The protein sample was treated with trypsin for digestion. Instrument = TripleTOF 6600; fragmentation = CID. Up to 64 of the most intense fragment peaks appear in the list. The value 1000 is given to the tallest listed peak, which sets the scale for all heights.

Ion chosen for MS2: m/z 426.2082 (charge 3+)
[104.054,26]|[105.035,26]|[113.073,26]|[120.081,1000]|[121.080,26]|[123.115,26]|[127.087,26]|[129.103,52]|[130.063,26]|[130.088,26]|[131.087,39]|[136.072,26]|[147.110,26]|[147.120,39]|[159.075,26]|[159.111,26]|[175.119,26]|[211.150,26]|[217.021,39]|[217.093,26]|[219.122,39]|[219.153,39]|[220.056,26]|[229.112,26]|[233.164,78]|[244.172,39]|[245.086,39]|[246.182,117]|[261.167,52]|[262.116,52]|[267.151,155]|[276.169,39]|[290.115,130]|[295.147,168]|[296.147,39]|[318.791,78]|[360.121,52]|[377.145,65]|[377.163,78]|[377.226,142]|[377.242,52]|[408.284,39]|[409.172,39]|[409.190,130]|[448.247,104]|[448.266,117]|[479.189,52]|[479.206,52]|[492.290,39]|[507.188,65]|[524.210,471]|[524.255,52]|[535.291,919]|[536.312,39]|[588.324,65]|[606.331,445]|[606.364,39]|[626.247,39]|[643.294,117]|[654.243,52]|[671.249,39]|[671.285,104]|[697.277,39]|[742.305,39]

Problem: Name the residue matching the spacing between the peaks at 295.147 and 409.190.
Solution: The gap amounts to 114.043; the matching residue is asparagine (N) at residue mass 114.043.

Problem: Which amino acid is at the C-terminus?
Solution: Lysine, written K.

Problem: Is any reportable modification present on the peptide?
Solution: No modification to report.

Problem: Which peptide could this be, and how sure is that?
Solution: FFNDFASAMVK, probability 0.99

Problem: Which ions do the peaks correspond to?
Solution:
  120.081 imm. F
  535.291 y5+
  524.210 b4+
  606.331 y6+
  295.147 b2+
  267.151 a2+
  377.226 y3+
  409.190 b3+
  246.182 y2+
  448.266 y4+
  643.294 a5+
  671.285 b5+
  377.145 int FND
  507.188 b4-NH3+
  588.324 y6-H2O+
  129.103 y1-H2O+
  654.243 b5-NH3+
  742.305 b6+
  104.054 imm. M
  130.088 y1-NH3+
  147.110 y1+